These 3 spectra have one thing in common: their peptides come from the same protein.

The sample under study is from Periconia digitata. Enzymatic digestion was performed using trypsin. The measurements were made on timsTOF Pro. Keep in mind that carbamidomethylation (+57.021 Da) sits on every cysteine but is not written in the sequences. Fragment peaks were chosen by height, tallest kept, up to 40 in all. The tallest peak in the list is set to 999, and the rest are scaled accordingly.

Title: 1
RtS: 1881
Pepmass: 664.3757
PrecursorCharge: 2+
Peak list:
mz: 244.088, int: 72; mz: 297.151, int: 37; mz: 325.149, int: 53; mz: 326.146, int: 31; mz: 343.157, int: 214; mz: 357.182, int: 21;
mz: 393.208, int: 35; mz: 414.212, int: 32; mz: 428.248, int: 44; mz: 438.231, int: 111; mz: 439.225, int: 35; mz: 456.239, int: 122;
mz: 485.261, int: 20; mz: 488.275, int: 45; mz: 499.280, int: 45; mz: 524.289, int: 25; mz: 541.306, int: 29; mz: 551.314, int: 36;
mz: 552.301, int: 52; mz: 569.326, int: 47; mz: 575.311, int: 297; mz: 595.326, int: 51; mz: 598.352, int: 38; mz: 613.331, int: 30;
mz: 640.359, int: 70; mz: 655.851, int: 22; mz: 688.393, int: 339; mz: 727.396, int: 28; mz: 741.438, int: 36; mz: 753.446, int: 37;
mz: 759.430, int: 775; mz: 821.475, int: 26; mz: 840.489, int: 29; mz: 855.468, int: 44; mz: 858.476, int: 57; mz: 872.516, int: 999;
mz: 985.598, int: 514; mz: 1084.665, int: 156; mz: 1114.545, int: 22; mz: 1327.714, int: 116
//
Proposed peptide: ENVILALSNVQK - 99%
Fragment ions: y8 872.516, y7 759.430, y9 985.598, y6 688.393, y5 575.311, b3 343.157, y10 1084.665, b4 456.239, b4-H2O 438.231, b2 244.088, b6 640.359, b3-H2O 325.149, b5-NH3 552.301, b5 569.326, y4 488.275, y8-NH3^2+ 428.248, b7 753.446, b5-H2O 551.314

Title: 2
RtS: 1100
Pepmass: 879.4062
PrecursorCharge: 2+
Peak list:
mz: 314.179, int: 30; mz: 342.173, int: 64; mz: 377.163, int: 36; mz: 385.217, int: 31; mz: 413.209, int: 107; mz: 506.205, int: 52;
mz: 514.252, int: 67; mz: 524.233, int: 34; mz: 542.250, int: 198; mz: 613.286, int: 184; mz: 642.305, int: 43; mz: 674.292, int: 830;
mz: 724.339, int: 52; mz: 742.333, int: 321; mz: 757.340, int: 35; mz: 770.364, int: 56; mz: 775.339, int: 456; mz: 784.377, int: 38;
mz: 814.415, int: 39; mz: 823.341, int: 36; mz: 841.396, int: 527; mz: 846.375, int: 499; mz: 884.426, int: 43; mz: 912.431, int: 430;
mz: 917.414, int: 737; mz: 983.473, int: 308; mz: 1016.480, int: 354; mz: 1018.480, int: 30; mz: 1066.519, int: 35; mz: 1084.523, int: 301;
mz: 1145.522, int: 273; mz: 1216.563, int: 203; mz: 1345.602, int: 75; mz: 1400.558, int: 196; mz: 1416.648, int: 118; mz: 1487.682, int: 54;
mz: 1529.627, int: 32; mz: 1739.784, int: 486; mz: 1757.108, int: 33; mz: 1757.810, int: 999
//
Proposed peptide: GAAAAAEAEVAATPAEDDK - 99%
Fragment ions: precursor 1757.810, y6 674.292, y9 917.414, b10 841.396, y8 846.375, y7 775.339, b11 912.431, y10 1016.480, b9 742.333, b12 983.473, b13 1084.523, y11 1145.522, y12 1216.563, b7 542.250, b8 613.286, y14 1416.648, b6 413.209, y13 1345.602, b5 342.173, y15 1487.682, y4 506.205, y3 377.163, y7-H2O 757.340, b13-H2O 1066.519, b7-H2O 524.233, a6 385.217, a5 314.179

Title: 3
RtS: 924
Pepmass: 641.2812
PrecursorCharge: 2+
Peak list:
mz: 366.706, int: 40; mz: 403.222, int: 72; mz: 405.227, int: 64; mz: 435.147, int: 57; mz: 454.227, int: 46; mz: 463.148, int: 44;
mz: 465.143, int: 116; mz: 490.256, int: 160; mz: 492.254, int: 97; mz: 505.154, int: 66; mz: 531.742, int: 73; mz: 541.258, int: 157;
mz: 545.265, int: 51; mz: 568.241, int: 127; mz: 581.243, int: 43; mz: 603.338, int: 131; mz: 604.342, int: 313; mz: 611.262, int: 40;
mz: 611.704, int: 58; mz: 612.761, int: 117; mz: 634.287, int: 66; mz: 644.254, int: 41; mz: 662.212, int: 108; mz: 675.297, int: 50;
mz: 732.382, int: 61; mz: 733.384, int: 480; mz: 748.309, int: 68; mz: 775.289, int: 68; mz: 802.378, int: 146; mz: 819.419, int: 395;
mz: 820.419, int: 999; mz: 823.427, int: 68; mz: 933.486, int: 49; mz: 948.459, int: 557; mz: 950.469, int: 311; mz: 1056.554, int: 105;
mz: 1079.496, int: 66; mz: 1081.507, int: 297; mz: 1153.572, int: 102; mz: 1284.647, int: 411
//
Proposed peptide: SDMESELSAGQK - 99%
Fragment ions: y9 948.459, y8 819.419, y5 490.256, y8-NH3 802.378, y6 603.338, y10-NH3^2+ 531.742, y4 403.222, y10 1079.496, y7 732.382, b4 463.148

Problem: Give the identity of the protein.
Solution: HMG box domain-containing protein (PDIGIT_LOCUS12421, A0A9W4UPV2).

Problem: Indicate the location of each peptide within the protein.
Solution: ENVILALSNVQK (31-42), SDMESELSAGQK (161-172), GAAAAAEAEVAATPAEDDK (308-326).

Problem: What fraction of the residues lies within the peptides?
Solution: They cover 43 of 369 residues (12%).